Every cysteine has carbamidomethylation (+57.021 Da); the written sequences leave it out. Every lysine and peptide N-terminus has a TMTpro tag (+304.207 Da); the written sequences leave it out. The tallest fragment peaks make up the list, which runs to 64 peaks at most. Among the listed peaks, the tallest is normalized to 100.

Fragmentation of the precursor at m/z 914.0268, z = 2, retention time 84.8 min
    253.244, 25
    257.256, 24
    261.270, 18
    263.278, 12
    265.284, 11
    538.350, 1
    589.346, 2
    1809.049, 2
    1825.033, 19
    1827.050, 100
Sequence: HFIALSTNTSK (tentative, 60%); something else (tentative, 40%)
Observed mass: 1826.039 Da
Peak assignments: [(538.350, "y2"), (589.346, "b2"), (1827.050, "precursor")]

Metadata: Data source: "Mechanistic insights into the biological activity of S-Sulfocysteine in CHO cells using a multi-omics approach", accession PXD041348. The sample was taken from Cricetulus griseus. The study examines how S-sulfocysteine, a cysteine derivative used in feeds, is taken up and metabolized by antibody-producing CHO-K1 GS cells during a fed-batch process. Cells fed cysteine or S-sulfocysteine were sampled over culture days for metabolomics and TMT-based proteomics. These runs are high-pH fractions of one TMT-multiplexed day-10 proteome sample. Experimental condition: run type: fraction series; strain: CHO-K1 GS; material: cells; extract: tryptic peptides, high pH reversed-phase fraction; fraction: fraction 4. Enzyme used for proteolysis: trypsin. MS/MS acquired on timsTOF Pro.